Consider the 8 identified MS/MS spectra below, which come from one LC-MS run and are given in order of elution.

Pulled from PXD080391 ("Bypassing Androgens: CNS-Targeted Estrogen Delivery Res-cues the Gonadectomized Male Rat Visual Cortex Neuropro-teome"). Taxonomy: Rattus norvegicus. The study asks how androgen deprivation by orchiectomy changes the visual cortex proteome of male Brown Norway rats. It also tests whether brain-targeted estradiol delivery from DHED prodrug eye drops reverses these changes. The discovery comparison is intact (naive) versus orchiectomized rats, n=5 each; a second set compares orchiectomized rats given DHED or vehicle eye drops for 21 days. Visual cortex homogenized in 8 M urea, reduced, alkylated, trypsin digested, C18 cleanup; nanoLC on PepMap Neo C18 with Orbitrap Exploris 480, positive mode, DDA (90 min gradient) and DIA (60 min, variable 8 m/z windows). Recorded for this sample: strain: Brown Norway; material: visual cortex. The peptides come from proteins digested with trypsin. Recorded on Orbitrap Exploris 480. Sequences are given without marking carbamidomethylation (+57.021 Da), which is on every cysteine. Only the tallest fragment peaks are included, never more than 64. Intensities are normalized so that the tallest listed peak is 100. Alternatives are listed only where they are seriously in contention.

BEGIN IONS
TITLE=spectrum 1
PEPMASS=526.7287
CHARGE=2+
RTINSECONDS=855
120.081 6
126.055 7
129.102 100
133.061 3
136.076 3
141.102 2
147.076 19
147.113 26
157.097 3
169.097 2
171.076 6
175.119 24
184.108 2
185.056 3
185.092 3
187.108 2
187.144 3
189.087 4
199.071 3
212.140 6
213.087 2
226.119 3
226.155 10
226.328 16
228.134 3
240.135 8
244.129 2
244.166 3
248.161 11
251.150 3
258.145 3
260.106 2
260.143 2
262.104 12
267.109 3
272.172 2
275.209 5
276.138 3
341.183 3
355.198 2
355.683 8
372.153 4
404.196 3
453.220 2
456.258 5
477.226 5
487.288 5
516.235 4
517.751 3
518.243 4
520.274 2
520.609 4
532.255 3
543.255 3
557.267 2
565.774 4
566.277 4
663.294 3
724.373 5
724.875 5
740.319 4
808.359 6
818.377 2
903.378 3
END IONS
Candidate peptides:
  M(ox)KQQMQDQ - 90%
Formula: C40H69N13O16S2
Calculated mass: 1051.4427 Da
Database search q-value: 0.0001
Assigned peaks: y1 at 147.076, b2-CH4SO at 212.140, y2 at 262.104, b2 at 276.138, y3-H2O at 372.153, b3 at 404.196, b4 at 532.255, b5 at 663.294

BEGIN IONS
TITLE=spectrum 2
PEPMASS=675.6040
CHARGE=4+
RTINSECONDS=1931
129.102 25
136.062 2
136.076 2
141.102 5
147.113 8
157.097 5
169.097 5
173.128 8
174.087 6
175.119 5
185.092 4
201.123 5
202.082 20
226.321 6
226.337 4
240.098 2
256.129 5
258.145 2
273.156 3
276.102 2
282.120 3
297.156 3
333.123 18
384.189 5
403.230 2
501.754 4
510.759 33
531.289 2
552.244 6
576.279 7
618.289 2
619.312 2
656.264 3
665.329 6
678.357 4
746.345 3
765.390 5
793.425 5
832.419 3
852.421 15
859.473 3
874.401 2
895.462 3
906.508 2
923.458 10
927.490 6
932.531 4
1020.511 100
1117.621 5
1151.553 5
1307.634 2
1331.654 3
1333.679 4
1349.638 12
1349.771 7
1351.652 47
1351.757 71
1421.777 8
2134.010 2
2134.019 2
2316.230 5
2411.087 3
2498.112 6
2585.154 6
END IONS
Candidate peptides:
  SPAQPAGTGKSPAQPPAKTPGQQAGLEK - 90%
Formula: C116H191N35O39
Calculated mass: 2698.4038 Da
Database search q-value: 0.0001
Taxon: Rattus norvegicus
Assigned peaks: y1-H2O at 129.102, y1 at 147.113, a2 at 157.097, b2 at 185.092, b3 at 256.129, y2-H2O at 258.145, b4 at 384.189, y17^2 at 859.473, b10 at 895.462, y9 at 927.490, y14 at 1421.777, y24 at 2316.230

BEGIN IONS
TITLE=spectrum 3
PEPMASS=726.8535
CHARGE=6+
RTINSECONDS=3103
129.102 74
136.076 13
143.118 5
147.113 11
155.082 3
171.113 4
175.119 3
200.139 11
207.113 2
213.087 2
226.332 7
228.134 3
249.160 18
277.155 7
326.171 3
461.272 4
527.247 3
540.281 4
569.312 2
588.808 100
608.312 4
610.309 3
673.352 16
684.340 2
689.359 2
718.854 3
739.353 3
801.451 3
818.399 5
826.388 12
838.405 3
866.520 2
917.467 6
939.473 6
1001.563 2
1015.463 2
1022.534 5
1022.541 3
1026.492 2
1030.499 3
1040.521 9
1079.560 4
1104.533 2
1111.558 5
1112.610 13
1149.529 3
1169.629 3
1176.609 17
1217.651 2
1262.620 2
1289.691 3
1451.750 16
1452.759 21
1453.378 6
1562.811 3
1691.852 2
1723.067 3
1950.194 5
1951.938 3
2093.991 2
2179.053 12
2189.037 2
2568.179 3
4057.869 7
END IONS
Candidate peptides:
  VAKPDLVHQEAVDKEESYESSGEHESLTMESLKPDEGKK - 90%
Formula: C185H295N49O70S
Calculated mass: 4355.0751 Da
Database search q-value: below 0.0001
Taxon: Rattus norvegicus
Assigned peaks: y1-H2O at 129.102, imm Y at 136.076, a2 at 143.118, y1 at 147.113, b2 at 171.113, y4 at 461.272, y16^3 at 610.309, y6 at 673.352, y7 at 801.451, y9 at 1001.563, y14 at 1562.811, y15 at 1691.852, y20 at 2189.037, y23 at 2568.179, y36 at 4057.869
Probably mixed in: YLPGPLQDM(ox)FKK (2+, m/z 726.88): b2 at 277.155, y4 at 569.312, y5 at 684.340, y8 at 1022.534, y9 at 1079.560, y10 at 1176.609, y11 at 1289.691

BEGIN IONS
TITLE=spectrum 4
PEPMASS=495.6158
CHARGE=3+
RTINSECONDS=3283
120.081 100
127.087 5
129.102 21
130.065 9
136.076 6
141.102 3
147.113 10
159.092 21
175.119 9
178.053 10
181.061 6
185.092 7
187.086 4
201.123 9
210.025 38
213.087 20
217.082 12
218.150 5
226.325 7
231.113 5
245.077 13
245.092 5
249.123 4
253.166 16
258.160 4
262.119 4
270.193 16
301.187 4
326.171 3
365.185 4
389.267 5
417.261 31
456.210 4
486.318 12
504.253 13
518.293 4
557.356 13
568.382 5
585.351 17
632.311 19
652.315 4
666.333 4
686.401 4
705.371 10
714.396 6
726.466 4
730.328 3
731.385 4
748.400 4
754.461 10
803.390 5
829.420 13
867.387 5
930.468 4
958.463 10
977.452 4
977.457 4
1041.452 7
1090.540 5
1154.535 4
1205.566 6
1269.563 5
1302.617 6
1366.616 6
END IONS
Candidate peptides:
  KLGLVGWVQNTNR - 90%
Formula: C66H109N21O18
Calculated mass: 1483.8259 Da
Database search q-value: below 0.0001
Taxon: Rattus norvegicus
Assigned peaks: b3-H2O^2 at 141.102, imm W at 159.092, y1 at 175.119, y4 at 504.253, b6 at 568.382, y5 at 632.311, a7 at 726.466, y6 at 731.385, b7 at 754.461
Probably mixed in: LRFPAEDEFPDLSSHNNHM(ox)AK (5+, m/z 495.03): y1 at 147.113, y2 at 218.150, b2 at 270.193, y3 at 365.185, b3 at 417.261, b5 at 585.351, b6 at 714.396, y6 at 730.328, b7 at 829.420, y7 at 867.387, b8 at 958.463, y9 at 1041.452, y10 at 1154.535, y11 at 1269.563, y12 at 1366.616

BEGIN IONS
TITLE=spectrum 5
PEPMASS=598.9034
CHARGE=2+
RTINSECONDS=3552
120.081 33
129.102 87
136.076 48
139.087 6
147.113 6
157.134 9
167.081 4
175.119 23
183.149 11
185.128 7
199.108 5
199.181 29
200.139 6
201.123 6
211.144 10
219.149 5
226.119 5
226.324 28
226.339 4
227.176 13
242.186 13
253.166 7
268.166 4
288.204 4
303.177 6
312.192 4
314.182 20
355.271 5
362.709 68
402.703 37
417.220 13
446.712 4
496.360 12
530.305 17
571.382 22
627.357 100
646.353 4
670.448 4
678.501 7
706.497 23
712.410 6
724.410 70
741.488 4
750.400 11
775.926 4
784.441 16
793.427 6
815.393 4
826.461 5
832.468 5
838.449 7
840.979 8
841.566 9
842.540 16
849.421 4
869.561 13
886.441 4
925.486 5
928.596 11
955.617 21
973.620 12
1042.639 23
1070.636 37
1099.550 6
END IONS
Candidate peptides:
  LKITAVPTLLK - 90%
Formula: C57H105N13O14
Calculated mass: 1195.7904 Da
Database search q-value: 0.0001
Taxon: Rattus norvegicus
Assigned peaks: y1-H2O at 129.102, y1 at 147.113, b2 at 242.186, b3 at 355.271, y5 at 571.382, y6 at 670.448, y7 at 741.488, y8 at 842.540, y9 at 955.617
Probably mixed in: ILIRPLYSNPPLNGAR (3+, m/z 598.68): y1 at 175.119, b2 at 227.176, y3 at 303.177, y4 at 417.220, b4 at 496.360, y5 at 530.305, y6 at 627.357, b6 at 706.497, y7 at 724.410, y8 at 838.449, b7 at 869.561, y9 at 925.486, b9 at 1070.636

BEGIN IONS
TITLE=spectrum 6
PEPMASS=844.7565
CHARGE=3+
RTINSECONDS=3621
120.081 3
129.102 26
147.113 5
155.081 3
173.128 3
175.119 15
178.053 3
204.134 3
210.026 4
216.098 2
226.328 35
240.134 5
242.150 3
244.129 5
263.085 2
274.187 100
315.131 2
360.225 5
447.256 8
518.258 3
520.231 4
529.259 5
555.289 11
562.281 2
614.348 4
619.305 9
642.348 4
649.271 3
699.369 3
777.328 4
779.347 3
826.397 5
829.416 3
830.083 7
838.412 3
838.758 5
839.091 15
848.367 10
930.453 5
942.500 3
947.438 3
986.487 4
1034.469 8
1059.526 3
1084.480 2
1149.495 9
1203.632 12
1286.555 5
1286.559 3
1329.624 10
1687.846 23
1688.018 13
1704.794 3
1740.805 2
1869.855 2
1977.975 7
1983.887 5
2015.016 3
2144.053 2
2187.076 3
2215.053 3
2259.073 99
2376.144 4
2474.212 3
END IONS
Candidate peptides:
  RATPEPSSTLSSDTVSRLEEDVR - 90%
Formula: C103H174N32O42
Calculated mass: 2531.2463 Da
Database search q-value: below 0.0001
Taxon: Rattus norvegicus
Assigned peaks: y1 at 175.119, y2 at 274.187, y4 at 518.258, b5 at 555.289, b8 at 826.397, precursor-H2O^3 at 838.758, precursor-H2O^3 iso1 at 839.091, y8-NH3 at 986.487, y10 at 1203.632, b13 at 1329.624, y18 at 1977.975, b19 at 2015.016, b20 at 2144.053, b21 at 2259.073, y22 at 2376.144

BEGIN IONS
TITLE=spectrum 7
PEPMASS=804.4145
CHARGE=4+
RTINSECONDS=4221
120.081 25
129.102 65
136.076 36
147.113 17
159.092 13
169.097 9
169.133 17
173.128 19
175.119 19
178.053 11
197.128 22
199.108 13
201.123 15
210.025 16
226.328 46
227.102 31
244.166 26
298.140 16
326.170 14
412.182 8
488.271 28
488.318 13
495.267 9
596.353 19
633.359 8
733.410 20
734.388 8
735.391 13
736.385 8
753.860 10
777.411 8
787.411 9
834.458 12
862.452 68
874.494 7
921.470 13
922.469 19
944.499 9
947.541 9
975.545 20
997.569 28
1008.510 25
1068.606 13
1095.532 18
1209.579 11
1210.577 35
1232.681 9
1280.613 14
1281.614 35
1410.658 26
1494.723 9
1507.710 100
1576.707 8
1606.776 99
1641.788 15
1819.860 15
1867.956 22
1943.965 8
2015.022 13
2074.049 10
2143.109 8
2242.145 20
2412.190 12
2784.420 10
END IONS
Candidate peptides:
  LSTEGNLEDLKFPENTGHGSTIQLSANTLK - 90%
Formula: C138H224N38O50
Calculated mass: 3213.6154 Da
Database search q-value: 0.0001
Assigned peaks: imm F at 120.081, y1-H2O at 129.102, y1 at 147.113, a2 at 173.128, b2 at 201.123, y6 at 633.359, y8 at 874.494, y12 at 1232.681, y18 at 1867.956, y19 at 2015.022, y20 at 2143.109, y26 at 2784.420

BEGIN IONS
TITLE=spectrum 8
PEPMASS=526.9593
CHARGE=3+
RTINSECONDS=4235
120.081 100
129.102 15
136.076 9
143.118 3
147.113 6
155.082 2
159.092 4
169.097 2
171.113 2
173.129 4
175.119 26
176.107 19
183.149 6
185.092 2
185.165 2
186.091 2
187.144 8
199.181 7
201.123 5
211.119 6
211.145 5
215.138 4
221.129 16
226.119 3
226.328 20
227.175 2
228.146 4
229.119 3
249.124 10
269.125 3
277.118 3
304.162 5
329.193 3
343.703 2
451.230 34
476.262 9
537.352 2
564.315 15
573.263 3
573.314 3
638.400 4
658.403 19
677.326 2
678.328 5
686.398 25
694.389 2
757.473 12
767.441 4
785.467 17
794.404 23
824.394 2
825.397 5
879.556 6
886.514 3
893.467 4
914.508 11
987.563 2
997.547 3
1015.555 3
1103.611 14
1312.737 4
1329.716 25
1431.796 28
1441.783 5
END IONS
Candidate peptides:
  FTARPLVETIFER - 99%
Formula: C73H115N19O20
Calculated mass: 1577.8566 Da
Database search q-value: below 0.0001
Assigned peaks: imm F at 120.081, y1 at 175.119, int. PL-CO at 183.149, int. TI-CO at 187.144, int. VE-CO at 201.123, int. PL at 211.145, int. TI at 215.138, a2 at 221.129, y3^2 at 226.119, int. AR at 228.146, int. VE at 229.119, b2 at 249.124, int. FE at 277.118, y2 at 304.162, int. TAR at 329.193, b6^2 at 343.703, y3 at 451.230, b4 at 476.262, y4 at 564.315, b5 at 573.314, a6 at 658.403, b6 at 686.398, a7 at 757.473, b7 at 785.467, y6 at 794.404, a8 at 886.514, y7 at 893.467, b8 at 914.508, a9 at 987.563, b9-H2O at 997.547, b9 at 1015.555, y9 at 1103.611, y11-H2O at 1312.737, y12 at 1431.796